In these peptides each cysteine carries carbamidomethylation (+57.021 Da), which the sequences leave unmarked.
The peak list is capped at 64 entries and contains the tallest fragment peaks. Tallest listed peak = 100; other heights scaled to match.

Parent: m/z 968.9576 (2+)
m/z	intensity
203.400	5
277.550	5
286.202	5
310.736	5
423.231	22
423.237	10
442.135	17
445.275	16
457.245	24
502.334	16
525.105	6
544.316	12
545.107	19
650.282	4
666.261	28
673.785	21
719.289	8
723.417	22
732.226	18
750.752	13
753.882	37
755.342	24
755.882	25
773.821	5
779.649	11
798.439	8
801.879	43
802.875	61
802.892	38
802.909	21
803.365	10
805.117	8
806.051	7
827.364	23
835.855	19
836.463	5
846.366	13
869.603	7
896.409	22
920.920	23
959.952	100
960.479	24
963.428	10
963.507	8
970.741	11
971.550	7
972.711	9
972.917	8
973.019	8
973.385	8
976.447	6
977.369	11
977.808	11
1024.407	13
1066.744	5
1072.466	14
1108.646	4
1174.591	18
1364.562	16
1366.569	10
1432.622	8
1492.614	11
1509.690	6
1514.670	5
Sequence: HATIY[Phospho]PTEEELQAVQK (prob. 90%)
PTMs: phosphorylation on Y5
Formula: C82H130N21O31P
Precursor mass error: +1.4 ppm
Explained intensity: 25%
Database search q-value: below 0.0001
Protein match: Zinc finger RNA-binding protein (ZFR, Q96KR1)
Residues: 731-746
Organism: Homo sapiens
Observed mass: 1935.901 Da
Assigned peaks: {"423.237": "b4", "442.135": "int. Y[Phospho]PT", "445.275": "y4", "666.261": "b5", "673.785": "b11-H2O^2", "773.821": "b13-NH3^2", "798.439": "y7-NH3", "959.952": "parent-H2O^2", "1174.591": "y10", "1364.562": "b11", "1492.614": "b12", "1514.670": "y12"}

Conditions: In terms of species, the sample is from Homo sapiens. Recorded for this sample: strain: HEK293T; material: cell lysate; extract: TiO2 phosphopeptide enrichment. The enzyme used for digestion was trypsin.